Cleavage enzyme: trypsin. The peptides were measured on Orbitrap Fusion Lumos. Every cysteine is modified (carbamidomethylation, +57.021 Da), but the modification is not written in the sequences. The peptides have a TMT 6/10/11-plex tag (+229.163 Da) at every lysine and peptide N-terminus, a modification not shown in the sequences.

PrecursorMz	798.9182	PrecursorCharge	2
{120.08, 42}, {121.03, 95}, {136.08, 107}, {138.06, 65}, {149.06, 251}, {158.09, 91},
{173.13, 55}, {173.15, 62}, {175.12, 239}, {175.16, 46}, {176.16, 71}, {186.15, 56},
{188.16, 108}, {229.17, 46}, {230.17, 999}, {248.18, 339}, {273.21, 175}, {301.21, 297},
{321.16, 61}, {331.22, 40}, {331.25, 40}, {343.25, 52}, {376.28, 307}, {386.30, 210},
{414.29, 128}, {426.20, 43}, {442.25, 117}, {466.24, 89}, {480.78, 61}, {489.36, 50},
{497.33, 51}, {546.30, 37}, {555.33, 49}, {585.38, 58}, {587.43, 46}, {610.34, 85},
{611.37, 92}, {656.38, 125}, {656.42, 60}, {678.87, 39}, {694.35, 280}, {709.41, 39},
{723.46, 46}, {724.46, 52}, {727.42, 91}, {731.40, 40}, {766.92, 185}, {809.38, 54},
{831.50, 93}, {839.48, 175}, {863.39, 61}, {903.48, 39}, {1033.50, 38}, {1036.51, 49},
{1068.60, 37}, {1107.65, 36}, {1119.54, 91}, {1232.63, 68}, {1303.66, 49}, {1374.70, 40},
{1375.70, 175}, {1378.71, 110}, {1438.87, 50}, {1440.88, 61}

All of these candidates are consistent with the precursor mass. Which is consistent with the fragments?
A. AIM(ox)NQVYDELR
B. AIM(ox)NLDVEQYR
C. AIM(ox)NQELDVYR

Candidate B, AIM(ox)NLDVEQYR. A count of matched b and y ions gives 4 for A, 8 for B and 4 for C.

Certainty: 99%
Peak annotations: imm(Y) = 136.08 | y1-17 = 158.09 | y1 = 175.12 | whole tag = 230.17 | a1 = 273.21 | b1 = 301.21 | y2-17 = 321.16 | a2 = 386.30 | b2 = 414.29 | y3 = 466.24 | b3-64 = 497.33 | b4-64 = 611.37 | y5 = 694.35 | b5-64 = 724.46 | precursor-64^2 = 766.92 | y6 = 809.38 | b6-64 = 839.48 | b6 = 903.48 | y8 = 1036.51 | y9-64 = 1119.54 | y10-64 = 1232.63